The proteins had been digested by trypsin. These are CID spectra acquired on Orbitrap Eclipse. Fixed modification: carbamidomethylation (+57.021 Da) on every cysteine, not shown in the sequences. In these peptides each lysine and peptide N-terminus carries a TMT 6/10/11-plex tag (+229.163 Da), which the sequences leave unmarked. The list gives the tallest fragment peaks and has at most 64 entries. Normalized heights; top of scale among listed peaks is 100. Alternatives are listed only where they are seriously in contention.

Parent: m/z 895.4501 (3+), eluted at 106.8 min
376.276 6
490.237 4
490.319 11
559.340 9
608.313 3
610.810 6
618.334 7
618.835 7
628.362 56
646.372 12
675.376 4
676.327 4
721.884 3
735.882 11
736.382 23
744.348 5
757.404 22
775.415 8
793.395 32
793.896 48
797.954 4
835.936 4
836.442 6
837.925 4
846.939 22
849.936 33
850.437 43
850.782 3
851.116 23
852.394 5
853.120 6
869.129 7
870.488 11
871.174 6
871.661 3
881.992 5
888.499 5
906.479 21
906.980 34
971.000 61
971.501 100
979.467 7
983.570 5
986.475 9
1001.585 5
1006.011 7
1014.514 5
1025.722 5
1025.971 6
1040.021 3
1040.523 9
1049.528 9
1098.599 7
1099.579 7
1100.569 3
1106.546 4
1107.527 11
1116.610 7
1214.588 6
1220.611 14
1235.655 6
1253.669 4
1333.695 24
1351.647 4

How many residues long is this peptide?
18 residues long.

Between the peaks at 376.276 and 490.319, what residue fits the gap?
Gap: 114.043 | Match: asparagine (N) | Residue mass: 114.043

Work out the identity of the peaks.
376.276 = y1, 490.319 = y2, 559.340 = y3-H3PO4, 646.372 = y4-H3PO4, 676.327 = y9^2+, 735.882 = b10^2+, 736.382 = b4, 744.348 = y4, 775.415 = y5-H3PO4, 793.395 = b11^2+, 793.896 = b11^2+ isotope, 849.936 = b12^2+, 850.437 = b12^2+ isotope, 888.499 = y6-H3PO4, 906.479 = b13^2+, 906.980 = b13^2+ isotope, 971.000 = b14^2+, 971.501 = b14^2+ isotope, 979.467 = b6, 986.475 = y6, 1001.585 = y7-H3PO4, 1006.011 = b15-NH3^2+, 1014.514 = b15^2+, 1107.527 = b7, 1116.610 = y8-H3PO4, 1214.588 = y8, 1220.611 = b8, 1253.669 = y9-H3PO4, 1333.695 = b9, 1351.647 = y9

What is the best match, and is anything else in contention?
NYTQNEQIIHDIIESS(ph)NK
Est. probability: 0.90
Runners-up: NYTQNEQIIHDIIES(ph)SNK, probability 0.10